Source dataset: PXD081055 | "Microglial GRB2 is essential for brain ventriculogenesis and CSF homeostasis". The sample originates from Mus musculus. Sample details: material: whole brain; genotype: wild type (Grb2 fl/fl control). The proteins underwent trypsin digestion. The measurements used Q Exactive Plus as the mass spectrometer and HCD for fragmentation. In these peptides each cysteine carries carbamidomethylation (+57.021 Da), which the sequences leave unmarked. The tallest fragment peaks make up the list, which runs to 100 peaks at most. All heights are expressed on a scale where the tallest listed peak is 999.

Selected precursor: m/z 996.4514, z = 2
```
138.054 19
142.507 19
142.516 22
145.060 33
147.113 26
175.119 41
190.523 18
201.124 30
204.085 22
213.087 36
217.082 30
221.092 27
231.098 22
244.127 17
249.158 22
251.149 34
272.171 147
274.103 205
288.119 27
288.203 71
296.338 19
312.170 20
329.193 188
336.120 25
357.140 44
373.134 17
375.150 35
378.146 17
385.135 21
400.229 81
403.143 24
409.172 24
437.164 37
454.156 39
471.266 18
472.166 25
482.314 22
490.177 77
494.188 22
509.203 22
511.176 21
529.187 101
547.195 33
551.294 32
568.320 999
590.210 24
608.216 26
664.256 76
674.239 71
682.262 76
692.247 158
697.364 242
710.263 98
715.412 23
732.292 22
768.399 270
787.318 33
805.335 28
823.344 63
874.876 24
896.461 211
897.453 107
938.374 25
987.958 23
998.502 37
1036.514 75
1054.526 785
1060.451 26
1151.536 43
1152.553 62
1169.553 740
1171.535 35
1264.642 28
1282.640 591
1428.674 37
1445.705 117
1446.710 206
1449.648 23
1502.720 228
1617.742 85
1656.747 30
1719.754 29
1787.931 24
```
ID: SGETN(+0.98)GYLDGTQAEPAAGPR (0.99)
Modified residues: deamidation on N5; Theoretical neutral mass: 1990.8868 Da; Error: +0.7 ppm; Cleavages seen: 17 of 19; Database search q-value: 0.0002; From protein: Neutral amino acid transporter A (Slc1a4, O35874); Protein positions: 4-23; Species: Mus musculus; Precursor neutral mass: 1990.888 Da
Interpreted peaks: 145.060 b(2); 175.119 y(1); 213.087 int ET-H2O; 217.082 int TN(+0.98); 221.092 int GY; 231.098 int ET; 272.171 y(2); 274.103 b(3); 288.119 int GET; 312.170 y(3)-NH3; 329.193 y(3); 336.120 int N(+0.98)GY; 357.140 b(4)-H2O; 375.150 b(4); 400.229 y(4); 403.143 int GETN(+0.98); 437.164 int TN(+0.98)GY; 471.266 y(5); 472.166 b(5)-H2O; 490.177 b(5); 529.187 b(6)-H2O; 547.195 b(6); 551.294 y(6)-NH3; 568.320 y(6); 682.262 a(7); 692.247 b(7)-H2O; 697.364 y(7); 710.263 b(7); 768.399 y(8); 805.335 b(8)-H2O; 823.344 b(8); 896.461 y(9); 938.374 b(9); 1036.514 y(11)-H2O; 1054.526 y(11); 1151.536 y(12)-H2O; 1169.553 y(12); 1282.640 y(13); 1428.674 y(14)-NH3; 1445.705 y(14); 1502.720 y(15); 1617.742 y(16)